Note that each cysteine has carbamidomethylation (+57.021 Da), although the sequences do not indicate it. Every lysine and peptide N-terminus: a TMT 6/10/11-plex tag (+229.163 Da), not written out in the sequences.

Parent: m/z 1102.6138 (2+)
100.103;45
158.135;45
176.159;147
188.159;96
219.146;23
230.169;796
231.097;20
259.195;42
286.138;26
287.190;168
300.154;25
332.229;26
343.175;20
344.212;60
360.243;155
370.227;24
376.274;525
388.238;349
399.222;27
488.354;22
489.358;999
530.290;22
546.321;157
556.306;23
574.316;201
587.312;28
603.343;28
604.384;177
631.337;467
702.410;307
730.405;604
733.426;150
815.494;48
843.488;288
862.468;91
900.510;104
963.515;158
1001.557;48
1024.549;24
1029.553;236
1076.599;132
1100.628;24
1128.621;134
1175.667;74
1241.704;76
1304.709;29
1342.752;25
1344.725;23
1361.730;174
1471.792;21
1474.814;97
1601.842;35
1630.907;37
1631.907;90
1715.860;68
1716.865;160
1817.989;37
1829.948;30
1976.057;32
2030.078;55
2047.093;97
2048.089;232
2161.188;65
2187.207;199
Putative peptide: GTWGVIGEVLTEEDLK, 99%
Theoretical neutral mass: 2203.2142 Da
Error: -0.5 ppm
Share of listed intensity explained: 82%
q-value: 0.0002
Species: Nematostella vectensis
Neutral mass: 2203.213 Da
Order not shown by the fragments: none
Labelled peaks: y2 489.358; whole tag 230.169; b5 730.405; y1 376.274; b4 631.337; b2 388.238; a5 702.410; b6 843.488; b8 1029.553; b3 574.316; y3 604.384; y10 1361.730; b1 287.190; y6 963.515; a3 546.321; a2 360.243; y4 733.426; b9 1128.621; y7 1076.599; b7 900.510; y11 1474.814; y5 862.468; b10 1241.704; y8 1175.667; b14 1715.860; a6 815.494; a8 1001.557; a1 259.195; y13 1630.907; y9 1304.709; a4 603.343; VIGE internal 399.222; GEV internal 286.138; b11 1342.752; IGE internal 300.154; b2-H2O 370.227; a9 1100.628; b3-H2O 556.306; b12 1471.792; WGV internal 343.175; TE internal 231.097

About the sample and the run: The sample under study is from Nematostella vectensis. The sample: material: decellularized mesoglea (extracellular matrix). Cleavage enzyme: trypsin. Spectra were acquired on Q Exactive.